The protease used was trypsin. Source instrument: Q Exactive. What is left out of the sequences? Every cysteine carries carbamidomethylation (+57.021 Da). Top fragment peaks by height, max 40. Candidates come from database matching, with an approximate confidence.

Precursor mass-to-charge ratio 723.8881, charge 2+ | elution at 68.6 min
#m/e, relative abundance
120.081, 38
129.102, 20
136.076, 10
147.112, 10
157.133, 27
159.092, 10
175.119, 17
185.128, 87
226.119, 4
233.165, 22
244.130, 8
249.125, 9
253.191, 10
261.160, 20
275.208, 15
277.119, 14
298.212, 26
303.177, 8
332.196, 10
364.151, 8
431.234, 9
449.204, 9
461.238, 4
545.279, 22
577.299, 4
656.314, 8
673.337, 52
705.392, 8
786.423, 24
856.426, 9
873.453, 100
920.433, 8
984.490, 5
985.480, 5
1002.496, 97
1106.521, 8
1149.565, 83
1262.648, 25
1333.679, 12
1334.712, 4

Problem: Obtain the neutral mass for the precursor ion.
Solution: 1445.762 Da, which is the difference m/z − 1.00728 multiplied by 2.

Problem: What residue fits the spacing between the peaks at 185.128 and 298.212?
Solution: Peak-to-peak difference 113.084; matches leucine or isoleucine (L/I), residue mass 113.084.

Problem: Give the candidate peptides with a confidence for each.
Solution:
#1 IALFESIQNQQR (confidence 99%)

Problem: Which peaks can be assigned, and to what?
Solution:
y1 +R 175.119
y2 +Q 303.177
y3 +Q 431.234
y4 +N 545.279
y5 +Q 673.337
y6 +I 786.423
y7 +S 873.453
y8 +E 1002.496
y9 +F 1149.565
y10 +L 1262.648
y11 +A 1333.679
b2 +IA 185.128
b3 +L 298.212
y5-NH3 656.314
y7-NH3 856.426
y8-H2O 984.490
a2 157.133
LF-CO internal 233.165
FE-CO internal 249.125
LF internal 261.160
FE internal 277.119
ALF internal 332.196
FES internal 364.151
ALFE internal 461.238
imm(F) 120.081

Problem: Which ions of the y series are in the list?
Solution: y1, y2, y3, y4, y5, y6, y7, y8, y9, y10 and y11.

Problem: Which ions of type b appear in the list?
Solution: b2 and b3.

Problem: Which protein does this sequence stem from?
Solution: threonine--tRNA ligase (LOC101257168, A0A3Q7H4V4), residues 69 to 80.